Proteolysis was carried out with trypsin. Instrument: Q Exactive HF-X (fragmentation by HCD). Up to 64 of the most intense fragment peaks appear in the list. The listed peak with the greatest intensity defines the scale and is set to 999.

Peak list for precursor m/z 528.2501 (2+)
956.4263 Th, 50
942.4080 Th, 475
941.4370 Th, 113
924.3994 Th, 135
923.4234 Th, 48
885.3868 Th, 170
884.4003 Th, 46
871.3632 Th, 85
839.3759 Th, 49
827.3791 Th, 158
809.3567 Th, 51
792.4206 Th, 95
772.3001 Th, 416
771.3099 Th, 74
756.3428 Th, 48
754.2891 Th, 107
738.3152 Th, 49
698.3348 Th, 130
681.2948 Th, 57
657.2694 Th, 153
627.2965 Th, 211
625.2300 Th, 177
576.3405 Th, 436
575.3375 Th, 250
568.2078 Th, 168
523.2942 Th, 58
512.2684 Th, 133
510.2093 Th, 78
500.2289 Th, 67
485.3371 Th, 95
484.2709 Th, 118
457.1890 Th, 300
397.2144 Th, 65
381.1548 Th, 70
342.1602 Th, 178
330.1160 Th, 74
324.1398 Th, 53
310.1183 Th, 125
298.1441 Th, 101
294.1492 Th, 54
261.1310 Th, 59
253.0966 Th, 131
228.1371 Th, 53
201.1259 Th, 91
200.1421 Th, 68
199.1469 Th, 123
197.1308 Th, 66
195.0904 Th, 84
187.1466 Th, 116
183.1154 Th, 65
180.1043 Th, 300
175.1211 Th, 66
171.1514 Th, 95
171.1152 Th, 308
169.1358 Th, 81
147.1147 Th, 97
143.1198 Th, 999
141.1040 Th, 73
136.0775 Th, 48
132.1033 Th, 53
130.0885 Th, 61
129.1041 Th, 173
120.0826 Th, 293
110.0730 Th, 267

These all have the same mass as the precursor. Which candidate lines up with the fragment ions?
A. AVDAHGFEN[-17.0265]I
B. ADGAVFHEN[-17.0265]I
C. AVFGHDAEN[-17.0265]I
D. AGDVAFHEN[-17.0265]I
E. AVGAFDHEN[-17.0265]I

AVFGHDAEN[-17.0265]I, option C.

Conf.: 90%
Peak labels: 110.0730: imm H, 120.0826: imm F, 132.1033: y1, 143.1198: a2, 171.1152: b2, 310.1183: int GHD, 342.1602: int FGH, 381.1548: int GHDA, 457.1890: int FGHD, 484.2709: a5, 512.2684: b5, 627.2965: b6, 681.2948: y6, 698.3348: b7, 738.3152: y7, 827.3791: b8, 885.3868: y8, 924.3994: b9